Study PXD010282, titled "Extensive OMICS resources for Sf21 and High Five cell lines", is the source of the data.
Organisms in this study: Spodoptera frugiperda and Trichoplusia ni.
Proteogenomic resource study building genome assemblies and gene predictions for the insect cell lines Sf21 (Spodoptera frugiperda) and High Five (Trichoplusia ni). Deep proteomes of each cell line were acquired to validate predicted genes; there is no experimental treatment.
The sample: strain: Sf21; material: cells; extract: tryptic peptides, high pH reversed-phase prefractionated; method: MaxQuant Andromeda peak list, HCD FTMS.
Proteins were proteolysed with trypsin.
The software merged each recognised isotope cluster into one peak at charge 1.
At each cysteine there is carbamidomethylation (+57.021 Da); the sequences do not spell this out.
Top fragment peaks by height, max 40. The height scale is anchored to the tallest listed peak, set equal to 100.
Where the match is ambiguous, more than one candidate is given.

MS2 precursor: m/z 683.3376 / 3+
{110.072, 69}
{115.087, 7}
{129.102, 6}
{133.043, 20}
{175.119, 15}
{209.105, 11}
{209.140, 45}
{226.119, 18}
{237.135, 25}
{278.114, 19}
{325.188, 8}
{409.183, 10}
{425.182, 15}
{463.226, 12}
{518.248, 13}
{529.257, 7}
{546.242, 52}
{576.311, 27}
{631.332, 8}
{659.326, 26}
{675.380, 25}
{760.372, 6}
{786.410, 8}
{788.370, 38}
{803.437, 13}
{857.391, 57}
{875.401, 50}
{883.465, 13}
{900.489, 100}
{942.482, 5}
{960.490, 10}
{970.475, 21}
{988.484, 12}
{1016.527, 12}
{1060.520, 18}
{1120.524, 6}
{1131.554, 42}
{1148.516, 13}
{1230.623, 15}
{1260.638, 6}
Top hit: HAAEHIESLCPQVINSSR (secure, 99%)
Error: +0.2 ppm
Backbone bonds with an ion: 13 of 17
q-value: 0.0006
Source protein: Catenin alpha isoform X1 (LOC118280978, A0A9R0DZA4)
Species: Spodoptera frugiperda
Measured neutral mass: 2046.991 Da
Identified fragments: 110.072 (imm H) | 133.043 (imm C(cam)) | 175.119 (y(1)) | 209.105 (b(2)) | 226.119 (internal PQ) | 325.188 (internal PQV) | 409.183 (b(4)) | 463.226 (y(4)) | 518.248 (a(5)) | 546.242 (b(5)) | 576.311 (y(5)) | 631.332 (a(6)) | 659.326 (b(6)) | 675.380 (y(6)) | 760.372 (a(7)) | 786.410 (y(7)-NH3) | 788.370 (b(7)) | 803.437 (y(7)) | 857.391 (b(8)-H2O) | 875.401 (b(8)) | 883.465 (y(8)-NH3) | 900.489 (y(8)) | 960.490 (a(9)) | 970.475 (b(9)-H2O) | 988.484 (b(9)) | 1060.520 (y(9)) | 1120.524 (a(10)) | 1148.516 (b(10)) | 1260.638 (y(11))